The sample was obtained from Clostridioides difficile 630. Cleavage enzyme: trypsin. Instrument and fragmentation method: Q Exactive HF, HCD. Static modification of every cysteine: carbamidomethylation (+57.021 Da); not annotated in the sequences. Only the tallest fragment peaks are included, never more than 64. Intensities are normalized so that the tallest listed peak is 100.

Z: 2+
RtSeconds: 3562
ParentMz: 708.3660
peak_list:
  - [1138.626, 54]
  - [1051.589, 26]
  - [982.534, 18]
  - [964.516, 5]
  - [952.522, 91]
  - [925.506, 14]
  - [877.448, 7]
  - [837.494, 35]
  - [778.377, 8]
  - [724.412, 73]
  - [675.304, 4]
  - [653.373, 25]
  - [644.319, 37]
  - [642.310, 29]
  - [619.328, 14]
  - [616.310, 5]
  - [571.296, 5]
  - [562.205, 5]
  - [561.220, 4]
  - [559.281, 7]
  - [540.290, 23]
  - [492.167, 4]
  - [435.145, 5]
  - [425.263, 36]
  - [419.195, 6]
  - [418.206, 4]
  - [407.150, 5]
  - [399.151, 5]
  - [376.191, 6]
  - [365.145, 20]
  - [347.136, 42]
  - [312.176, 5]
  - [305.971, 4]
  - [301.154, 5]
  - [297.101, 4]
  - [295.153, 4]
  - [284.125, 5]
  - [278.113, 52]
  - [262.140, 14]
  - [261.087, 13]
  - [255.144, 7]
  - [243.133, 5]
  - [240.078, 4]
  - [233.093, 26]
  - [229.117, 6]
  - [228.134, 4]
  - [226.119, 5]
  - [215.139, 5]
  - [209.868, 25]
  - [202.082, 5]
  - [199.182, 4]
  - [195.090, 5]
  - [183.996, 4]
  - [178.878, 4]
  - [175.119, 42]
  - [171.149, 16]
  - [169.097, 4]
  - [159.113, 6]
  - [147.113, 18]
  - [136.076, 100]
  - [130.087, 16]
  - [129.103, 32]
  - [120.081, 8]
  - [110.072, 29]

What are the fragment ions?
175.119 = y1; 312.176 = y2; 425.263 = y3; 540.290 = y4; 653.373 = y5; 724.412 = y6; 837.494 = y7; 952.522 = y8; 1051.589 = y9; 1138.626 = y10; 278.113 = b2; 365.145 = b3; 295.153 = y2-NH3; 261.087 = b2-NH3; 347.136 = b3-H2O; 675.304 = b6-NH3; 202.082 = int. NS; 229.117 = int. DI; 110.072 = imm(H); 136.076 = imm(Y)

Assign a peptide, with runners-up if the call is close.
{"YNSVDIAIDLHR": 0.99}